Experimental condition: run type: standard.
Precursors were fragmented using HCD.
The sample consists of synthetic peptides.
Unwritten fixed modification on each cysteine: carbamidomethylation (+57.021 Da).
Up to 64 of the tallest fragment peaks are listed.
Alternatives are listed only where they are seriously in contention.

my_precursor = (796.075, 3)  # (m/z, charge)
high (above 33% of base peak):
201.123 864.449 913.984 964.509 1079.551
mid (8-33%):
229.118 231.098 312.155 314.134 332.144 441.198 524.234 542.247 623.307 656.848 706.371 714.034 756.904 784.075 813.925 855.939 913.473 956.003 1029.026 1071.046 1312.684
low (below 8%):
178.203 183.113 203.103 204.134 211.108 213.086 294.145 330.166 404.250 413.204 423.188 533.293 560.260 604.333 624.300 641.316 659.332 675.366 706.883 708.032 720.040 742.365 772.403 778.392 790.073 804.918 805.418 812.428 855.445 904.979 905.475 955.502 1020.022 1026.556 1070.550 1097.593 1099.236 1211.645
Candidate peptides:
* EVTETVTNTVTNAITHAAESLGK (confidence 0.99)
Calculated mass: 2385.2023 Da; Share of listed intensity explained: 85%; Bond coverage: 18 of 22; Precursor neutral mass: 2385.203 Da; Residues whose order the peaks leave open: E1-V2, T9-V10, S20-L21, G22-K23
Fragment matches: 201.123 a2, 203.103 internal TE-CO, 204.134 y2, 211.108 b2-H2O, 213.086 internal TE-H2O, 229.118 b2, 231.098 internal TE, 312.155 b3-H2O, 314.134 internal TET-H2O, 330.166 b3, 332.144 internal TET, 404.250 y4, 441.198 b4-H2O, 533.293 y5, 542.247 b5-H2O, 560.260 b5, 604.333 y6, 641.316 b6-H2O, 656.848 y13++, 675.366 y7, 720.040 y21+++, 742.365 b7-H2O, 756.904 y15++, 790.073 precursor-H2O+++, 804.918 y16-H2O++, 805.418 y16-NH3++, 812.428 y8, 813.925 y16++, 855.445 y17-H2O++, 855.939 y17-NH3++, 864.449 y17++, 904.979 y18-H2O++, 905.475 y18-NH3++, 913.473 y9, 913.984 y18++, 955.502 y19-H2O++, 956.003 y19-NH3++, 964.509 y19++, 1020.022 y20-H2O++, 1026.556 y10, 1029.026 y20++, 1070.550 y21-H2O++, 1071.046 y21-NH3++, 1079.551 y21++, 1097.593 y11, 1211.645 y12, 1312.684 y13